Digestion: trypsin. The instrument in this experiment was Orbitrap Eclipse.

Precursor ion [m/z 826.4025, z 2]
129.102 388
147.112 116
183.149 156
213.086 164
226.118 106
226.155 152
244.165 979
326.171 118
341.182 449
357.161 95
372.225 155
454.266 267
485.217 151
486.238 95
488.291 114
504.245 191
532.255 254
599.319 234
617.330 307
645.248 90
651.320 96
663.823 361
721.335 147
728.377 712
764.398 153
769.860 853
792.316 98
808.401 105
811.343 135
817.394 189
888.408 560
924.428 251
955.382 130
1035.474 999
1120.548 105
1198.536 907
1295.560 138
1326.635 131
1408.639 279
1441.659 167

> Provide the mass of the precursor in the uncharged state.
With 1.00728 as the proton mass, (m/z − 1.00728) × 2 = 1650.790 Da.

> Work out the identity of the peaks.
mz,ion
147.11,y1 +K
244.17,y2 +P
372.23,y4 +GA
532.26,y5 +C[Carbamidomethyl]
728.38,y7 +PV
888.41,y8 +C[Carbamidomethyl]
1035.47,y9 +F
1198.54,y10 +Y
1326.64,y11 +K
663.82,y11^2
1441.66,y12 +D
721.34,y12^2
769.86,y13^2 +P
326.17,b3 +LPD
454.27,b4 +K
617.33,b5 +Y
764.40,b6 +F
924.43,b7 +C[Carbamidomethyl]
1120.55,b9 +PV
1408.64,b12 +C[Carbamidomethyl]GA
129.10,y1-18
226.16,y2-18
599.32,b5-18
183.15,a2
817.39,precursor-18^2
213.09,internal PD
226.12,internal GAP
341.18,internal PDK
357.16,internal C[Carbamidomethyl]PV
485.22,internal PVC[Carbamidomethyl]GA
504.25,internal PDKY
811.34,internal PDKYFC[Carbamidomethyl]

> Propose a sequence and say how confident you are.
{"LPDKYFC[Carbamidomethyl]PVC[Carbamidomethyl]GAPK": "high, 99%"}

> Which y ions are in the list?
y1, y2, y4, y5, y7, y8, y9, y10, y11, y12 and y13.